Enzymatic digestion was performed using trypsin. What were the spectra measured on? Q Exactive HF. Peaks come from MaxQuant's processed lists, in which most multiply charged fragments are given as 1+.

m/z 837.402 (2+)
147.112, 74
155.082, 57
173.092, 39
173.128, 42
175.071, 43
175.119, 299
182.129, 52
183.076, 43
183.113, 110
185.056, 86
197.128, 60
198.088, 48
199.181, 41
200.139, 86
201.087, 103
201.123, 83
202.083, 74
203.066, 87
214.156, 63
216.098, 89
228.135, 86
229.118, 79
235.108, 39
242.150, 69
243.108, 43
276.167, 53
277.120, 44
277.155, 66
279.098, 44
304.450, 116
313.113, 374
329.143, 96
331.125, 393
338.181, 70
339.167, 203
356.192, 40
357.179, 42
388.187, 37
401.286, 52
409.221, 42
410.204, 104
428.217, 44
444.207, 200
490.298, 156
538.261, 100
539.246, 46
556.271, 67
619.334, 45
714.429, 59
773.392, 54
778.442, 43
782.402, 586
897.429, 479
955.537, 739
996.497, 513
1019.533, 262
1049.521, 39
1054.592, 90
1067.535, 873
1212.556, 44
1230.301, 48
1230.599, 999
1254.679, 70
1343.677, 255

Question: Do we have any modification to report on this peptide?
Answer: No modifications to list.

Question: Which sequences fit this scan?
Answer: DSQLYAVDYETLTR (confidence 99%)

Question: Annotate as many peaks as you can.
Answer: y10+ (1230.599), y9+ (1067.535), y6+ (782.402), y8+ (996.497), y7+ (897.429), b3+ (331.125), b3-H2O+ (313.113), y1+ (175.119), y11+ (1343.677), b4+ (444.207), y4+ (490.298), internal SQ (216.098), b2+ (203.066), b2-H2O+ (185.056), internal QL (242.150), internal LY (277.155), internal QL-CO (214.156), y2+ (276.167), internal SQ-H2O (198.088), y5+ (619.334), internal DY (279.098), a2+ (175.071), internal YA (235.108), y9-H2O+ (1049.521)

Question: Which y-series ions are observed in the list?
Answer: y1, y2, y4, y5, y6, y7, y8, y9, y10 and y11.

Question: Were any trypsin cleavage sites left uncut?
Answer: Zero.

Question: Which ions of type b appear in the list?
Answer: b2, b3 and b4.

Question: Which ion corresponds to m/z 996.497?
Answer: m/z 996.497, ion y8+, the last 8 residues (VDYETLTR), charge 1+.